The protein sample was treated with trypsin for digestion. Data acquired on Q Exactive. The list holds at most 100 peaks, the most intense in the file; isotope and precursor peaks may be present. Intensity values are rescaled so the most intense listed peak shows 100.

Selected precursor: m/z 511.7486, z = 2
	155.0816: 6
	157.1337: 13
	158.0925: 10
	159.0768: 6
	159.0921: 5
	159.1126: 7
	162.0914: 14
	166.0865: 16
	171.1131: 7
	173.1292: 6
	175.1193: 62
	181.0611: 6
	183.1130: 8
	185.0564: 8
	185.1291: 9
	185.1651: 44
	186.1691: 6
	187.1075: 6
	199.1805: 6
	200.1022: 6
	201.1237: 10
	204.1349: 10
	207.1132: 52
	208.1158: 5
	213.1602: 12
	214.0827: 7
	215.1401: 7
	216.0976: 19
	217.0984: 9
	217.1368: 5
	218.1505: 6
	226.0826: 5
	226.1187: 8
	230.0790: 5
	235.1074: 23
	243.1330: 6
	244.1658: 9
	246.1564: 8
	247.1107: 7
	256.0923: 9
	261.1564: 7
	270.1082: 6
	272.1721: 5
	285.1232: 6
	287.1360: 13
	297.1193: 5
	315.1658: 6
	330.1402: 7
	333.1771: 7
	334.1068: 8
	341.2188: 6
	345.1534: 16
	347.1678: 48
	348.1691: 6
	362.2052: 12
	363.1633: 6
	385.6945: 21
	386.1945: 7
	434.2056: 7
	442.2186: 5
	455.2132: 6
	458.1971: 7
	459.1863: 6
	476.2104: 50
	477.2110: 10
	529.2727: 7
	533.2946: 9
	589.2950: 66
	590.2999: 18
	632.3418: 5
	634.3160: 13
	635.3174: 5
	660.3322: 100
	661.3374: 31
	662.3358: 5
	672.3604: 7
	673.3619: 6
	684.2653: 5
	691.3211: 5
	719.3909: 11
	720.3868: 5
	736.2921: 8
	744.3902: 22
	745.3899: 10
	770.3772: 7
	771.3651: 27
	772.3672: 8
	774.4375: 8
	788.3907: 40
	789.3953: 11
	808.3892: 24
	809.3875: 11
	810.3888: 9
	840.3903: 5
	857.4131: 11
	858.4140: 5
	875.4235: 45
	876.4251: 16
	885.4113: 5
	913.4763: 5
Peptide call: FSQALEGDR
Assignment confidence: confident, 99%
Elemental formula: C43H67N13O16; Theoretical neutral mass: 1021.4829 Da; Explained intensity: 62%; Observed mass: 1021.483 Da
Peaks accounted for: 660.3322 is y(6); 589.2950 is y(5); 175.1193 is y(1); 207.1132 is a(2); 476.2104 is y(4); 347.1678 is y(3); 875.4235 is y(8); 788.3907 is y(7); 661.3374 is y(6) 13C; 771.3651 is y(7)-NH3; 235.1074 is b(2); 385.6945 is y(7)-H2O^2+; 216.0976 is SQ internal; 590.2999 is y(5) 13C; 345.1534 is b(3)-H2O; 876.4251 is y(8) 13C; 157.1337 is AL-CO internal; 287.1360 is SQA internal; 789.3953 is y(7) 13C; 857.4131 is y(8)-H2O; 477.2110 is y(4) 13C; 158.0925 is y(1)-NH3; 185.1291 is AL internal; 217.0984 is b(2)-H2O; 772.3672 is y(7)-NH3 13C; 330.1402 is y(3)-NH3; 770.3772 is y(7)-H2O; 215.1401 is LE-CO internal; 434.2056 is b(4); 529.2727 is b(5)-H2O; 386.1945 is y(7)-H2O^2+ 13C; 458.1971 is y(4)-H2O; 459.1863 is y(4)-NH3; 348.1691 is y(3) 13C; 200.1022 is QA internal; 363.1633 is b(3); 243.1330 is LE internal; 208.1158 is a(2) 13C; 858.4140 is y(8)-H2O 13C; 662.3358 is y(6) 13C2